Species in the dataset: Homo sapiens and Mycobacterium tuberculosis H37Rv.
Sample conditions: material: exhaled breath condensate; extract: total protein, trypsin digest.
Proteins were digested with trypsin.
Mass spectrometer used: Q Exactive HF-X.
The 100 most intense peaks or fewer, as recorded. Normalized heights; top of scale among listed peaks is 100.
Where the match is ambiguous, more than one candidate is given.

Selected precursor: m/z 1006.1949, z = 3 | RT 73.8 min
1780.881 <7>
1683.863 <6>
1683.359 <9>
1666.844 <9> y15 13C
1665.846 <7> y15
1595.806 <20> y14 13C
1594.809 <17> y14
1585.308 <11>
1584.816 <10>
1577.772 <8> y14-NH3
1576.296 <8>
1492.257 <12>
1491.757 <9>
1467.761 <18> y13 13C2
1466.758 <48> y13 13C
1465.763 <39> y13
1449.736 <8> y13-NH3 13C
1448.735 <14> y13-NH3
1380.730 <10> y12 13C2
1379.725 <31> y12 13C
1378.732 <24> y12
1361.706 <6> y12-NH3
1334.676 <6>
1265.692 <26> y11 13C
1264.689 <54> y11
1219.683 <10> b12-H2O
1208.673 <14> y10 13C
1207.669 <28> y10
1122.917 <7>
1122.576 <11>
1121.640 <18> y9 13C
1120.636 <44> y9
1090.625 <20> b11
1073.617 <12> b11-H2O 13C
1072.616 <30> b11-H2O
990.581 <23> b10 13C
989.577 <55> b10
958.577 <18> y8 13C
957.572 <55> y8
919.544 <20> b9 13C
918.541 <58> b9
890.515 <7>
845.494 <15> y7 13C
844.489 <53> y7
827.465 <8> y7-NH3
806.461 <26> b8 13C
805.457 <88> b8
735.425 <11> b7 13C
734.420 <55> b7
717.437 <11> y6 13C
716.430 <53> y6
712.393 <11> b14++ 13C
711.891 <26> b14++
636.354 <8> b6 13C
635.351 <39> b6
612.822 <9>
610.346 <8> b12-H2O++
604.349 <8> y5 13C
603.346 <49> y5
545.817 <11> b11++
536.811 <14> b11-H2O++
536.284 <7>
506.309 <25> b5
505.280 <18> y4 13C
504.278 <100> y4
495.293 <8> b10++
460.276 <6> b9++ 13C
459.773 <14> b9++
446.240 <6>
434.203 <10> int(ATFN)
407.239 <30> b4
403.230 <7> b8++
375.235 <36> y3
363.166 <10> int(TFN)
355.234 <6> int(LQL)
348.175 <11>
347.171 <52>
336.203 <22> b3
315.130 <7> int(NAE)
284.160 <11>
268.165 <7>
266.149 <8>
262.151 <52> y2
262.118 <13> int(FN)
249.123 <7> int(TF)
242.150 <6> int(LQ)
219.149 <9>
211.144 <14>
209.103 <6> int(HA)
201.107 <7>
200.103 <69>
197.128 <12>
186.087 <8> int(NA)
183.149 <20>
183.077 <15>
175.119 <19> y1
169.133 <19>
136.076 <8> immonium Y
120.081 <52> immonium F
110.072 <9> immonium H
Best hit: VVHAVEVALATFNAESNGSYLQLVEISR
P(correct): 0.99
Molecular formula: C134H214N36O43
Error: -1.2 ppm
Precursor neutral mass: 3015.563 Da
Residues whose order the peaks leave open: V1-H3, F12-N13